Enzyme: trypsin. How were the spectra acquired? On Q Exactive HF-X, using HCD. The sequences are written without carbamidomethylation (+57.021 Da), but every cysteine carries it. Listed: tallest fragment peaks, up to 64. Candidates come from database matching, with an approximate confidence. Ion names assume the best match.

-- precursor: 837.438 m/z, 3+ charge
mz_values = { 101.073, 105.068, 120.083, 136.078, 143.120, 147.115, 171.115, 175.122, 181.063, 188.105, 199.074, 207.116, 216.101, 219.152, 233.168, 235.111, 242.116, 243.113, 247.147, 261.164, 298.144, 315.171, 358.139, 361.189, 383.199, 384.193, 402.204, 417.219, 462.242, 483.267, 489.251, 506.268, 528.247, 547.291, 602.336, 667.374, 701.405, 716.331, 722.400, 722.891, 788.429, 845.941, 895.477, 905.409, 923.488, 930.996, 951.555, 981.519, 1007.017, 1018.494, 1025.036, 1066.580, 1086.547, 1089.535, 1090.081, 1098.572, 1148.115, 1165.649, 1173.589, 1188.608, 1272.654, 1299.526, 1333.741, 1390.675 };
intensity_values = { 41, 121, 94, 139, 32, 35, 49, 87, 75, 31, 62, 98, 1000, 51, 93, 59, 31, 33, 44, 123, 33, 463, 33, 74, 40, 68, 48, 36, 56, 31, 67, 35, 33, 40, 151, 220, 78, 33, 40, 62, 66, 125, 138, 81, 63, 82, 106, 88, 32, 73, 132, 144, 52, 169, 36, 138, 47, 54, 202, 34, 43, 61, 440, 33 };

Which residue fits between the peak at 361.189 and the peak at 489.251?
The step is 128.062; glutamine (Q) has residue mass 128.059 and matches it.

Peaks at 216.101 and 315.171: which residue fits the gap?
The separation is 99.070, consistent with valine (V) at residue mass 99.068.

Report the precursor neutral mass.
It is 2509.292 Da, since (m/z − 1.00728) × 3 gives that value.

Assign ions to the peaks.
175.122 (y1) | 361.189 (y3) | 489.251 (y4) | 602.336 (y5) | 701.405 (y6) | 951.555 (y8) | 1066.580 (y9) | 1165.649 (y10) | 1333.741 (y12) | 667.374 (y12++) | 788.429 (y14++) | 845.941 (y15++) | 895.477 (y16++) | 930.996 (y17++) | 981.519 (y18++) | 1025.036 (y19++) | 1098.572 (y20++) | 1148.115 (y21++) | 216.101 (b2) | 315.171 (b3) | 462.242 (b4) | 722.400 (y13-H2O++) | 722.891 (y13-NH3++) | 199.074 (b2-NH3) | 298.144 (b3-NH3) | 188.105 (a2) | 143.120 (int. AV-CO) | 171.115 (int. AV) | 207.116 (int. FS-CO) | 219.152 (int. VF-CO) | 235.111 (int. FS) | 243.113 (int. NQ) | 247.147 (int. VF) | 358.139 (int. DNQ) | 383.199 (int. PAVD) | 101.073 (imm Q) | 120.083 (imm F)

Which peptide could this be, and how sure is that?
1) SQVFSTAVDNQPAVDIHVLQGER - confident

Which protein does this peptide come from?
Chaperone protein DnaK (dnaK, A0A1D2KP24, Brochothrix thermosphacta), residues 393 to 415.

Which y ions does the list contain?
y1, y3, y4, y5, y6, y8, y9, y10, y12, y14, y15, y16, y17, y18, y19, y20 and y21.

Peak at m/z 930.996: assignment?
Peak at m/z 930.996, assigned y17++: the last 17 residues (AVDNQPAVDIHVLQGER), charge 2+.